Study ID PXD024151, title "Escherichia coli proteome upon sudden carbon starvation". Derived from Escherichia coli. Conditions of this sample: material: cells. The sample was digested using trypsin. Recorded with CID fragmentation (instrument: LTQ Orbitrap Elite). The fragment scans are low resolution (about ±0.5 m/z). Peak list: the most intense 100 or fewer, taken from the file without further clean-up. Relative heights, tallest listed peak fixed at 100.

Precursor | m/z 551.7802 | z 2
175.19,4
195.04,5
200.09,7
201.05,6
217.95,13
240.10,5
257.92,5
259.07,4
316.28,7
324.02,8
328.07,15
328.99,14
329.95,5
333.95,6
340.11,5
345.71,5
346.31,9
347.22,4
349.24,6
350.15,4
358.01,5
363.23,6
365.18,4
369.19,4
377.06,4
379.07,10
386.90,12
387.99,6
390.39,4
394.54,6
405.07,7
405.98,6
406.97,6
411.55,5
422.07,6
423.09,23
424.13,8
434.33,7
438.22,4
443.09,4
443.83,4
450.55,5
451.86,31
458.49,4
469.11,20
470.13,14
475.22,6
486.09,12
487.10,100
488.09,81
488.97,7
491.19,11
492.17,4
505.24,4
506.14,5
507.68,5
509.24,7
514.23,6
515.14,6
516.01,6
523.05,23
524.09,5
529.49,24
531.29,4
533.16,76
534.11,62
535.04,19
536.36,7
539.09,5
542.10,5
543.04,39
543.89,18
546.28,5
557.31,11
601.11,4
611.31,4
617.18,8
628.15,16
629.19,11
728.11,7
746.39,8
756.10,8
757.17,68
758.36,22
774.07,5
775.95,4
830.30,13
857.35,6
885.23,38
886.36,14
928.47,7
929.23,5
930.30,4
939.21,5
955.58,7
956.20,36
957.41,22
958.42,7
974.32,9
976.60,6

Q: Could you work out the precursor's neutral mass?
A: The calculation (m/z − 1.00728) × 2 returns 1101.546 Da.

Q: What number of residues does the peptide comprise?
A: 10 residues long.

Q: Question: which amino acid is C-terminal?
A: Residue: lysine (K).

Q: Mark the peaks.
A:
757.17  b7
543.04  parent-H2O++
885.23  b8
956.20  b9
451.86  y8++
758.36  b7 isotope
469.11  b4-NH3
628.15  b6
328.07  y3-H2O
886.36  b8 isotope
217.95  y2
486.09  b4
379.07  b7++
617.18  y6
475.22  y4
539.09  b5-H2O

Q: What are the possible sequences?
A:
1. AEREAAEQAK [very high, 99%]

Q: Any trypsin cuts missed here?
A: 1, namely after R3.